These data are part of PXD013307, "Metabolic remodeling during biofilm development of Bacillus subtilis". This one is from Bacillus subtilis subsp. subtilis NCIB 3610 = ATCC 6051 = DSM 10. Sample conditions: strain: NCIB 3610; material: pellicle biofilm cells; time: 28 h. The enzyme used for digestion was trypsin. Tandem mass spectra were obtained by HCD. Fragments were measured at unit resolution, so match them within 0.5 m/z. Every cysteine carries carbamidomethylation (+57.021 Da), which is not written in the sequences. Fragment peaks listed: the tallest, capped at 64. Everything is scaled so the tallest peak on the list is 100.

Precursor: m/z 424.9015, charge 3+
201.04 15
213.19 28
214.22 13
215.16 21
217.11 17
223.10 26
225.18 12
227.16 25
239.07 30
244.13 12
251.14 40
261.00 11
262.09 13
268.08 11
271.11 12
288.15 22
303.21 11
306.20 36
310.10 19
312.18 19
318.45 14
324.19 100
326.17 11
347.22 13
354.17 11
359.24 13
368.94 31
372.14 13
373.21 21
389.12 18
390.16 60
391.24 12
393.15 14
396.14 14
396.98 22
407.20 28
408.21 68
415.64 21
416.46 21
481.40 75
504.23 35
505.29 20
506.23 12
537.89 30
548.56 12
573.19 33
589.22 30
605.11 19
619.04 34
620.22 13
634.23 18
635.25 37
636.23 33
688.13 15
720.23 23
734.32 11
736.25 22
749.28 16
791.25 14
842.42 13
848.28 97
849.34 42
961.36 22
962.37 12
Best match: VVILGGDDNSRK
Estimated probability: 99%
Other candidates: nothing close
Chemical formula: C53H93N17O19 | Monoisotopic mass: 1271.6834 Da | Mass error: -0.5 ppm | Share of listed intensity explained: 35% | Bond coverage: 9 of 11 | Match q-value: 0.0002 | Protein match: Polyketide synthase PksN (pksN, O31782) | Residues the ladder does not order: R11-K12
Fragment assignments:
y2	303.21
y3	390.16
y4	504.23
y5	619.04
y5++	310.10
y6	734.32
y7	791.25
y7++	396.14
y8	848.28
y9	961.36
y9++	481.40
y10++	537.89
b3	312.18
y3-H2O	372.14
b4-H2O	407.20
y3 iso1	391.24
y5 iso1	620.22
y8 iso1	849.34
y9 iso1	962.37